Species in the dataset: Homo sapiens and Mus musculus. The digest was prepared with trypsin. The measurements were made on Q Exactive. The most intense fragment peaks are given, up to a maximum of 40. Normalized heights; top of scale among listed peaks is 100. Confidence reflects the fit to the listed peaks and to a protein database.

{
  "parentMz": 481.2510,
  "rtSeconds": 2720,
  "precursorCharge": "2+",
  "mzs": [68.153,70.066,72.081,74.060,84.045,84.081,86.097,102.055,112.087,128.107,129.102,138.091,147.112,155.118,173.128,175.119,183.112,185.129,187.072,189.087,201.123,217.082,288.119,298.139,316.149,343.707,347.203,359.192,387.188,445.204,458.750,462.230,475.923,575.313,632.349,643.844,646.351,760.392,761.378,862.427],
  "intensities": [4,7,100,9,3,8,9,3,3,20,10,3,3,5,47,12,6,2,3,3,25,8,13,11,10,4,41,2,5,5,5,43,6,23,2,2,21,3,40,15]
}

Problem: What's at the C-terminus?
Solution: Arginine, R.

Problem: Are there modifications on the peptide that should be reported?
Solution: Yes. To report: deamidation on N6.

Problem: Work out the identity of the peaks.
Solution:
72.081 imm V
173.128 a2
462.230 y4
347.203 y3
761.378 y7
201.123 b2
575.313 y5
646.351 y6
862.427 y8
288.119 int. TDA
175.119 y1
298.139 b3-H2O
316.149 b3
86.097 imm L/I
74.060 imm T
217.082 int. TD
183.112 b2-H2O
387.188 b4
445.204 y4-NH3
189.087 int. TD-CO
187.072 int. DA
112.087 imm R-NH3
359.192 a4
185.129 int. AL

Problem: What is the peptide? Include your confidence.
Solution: VTDALN[Deamidated]ATR
Est. probability: 99%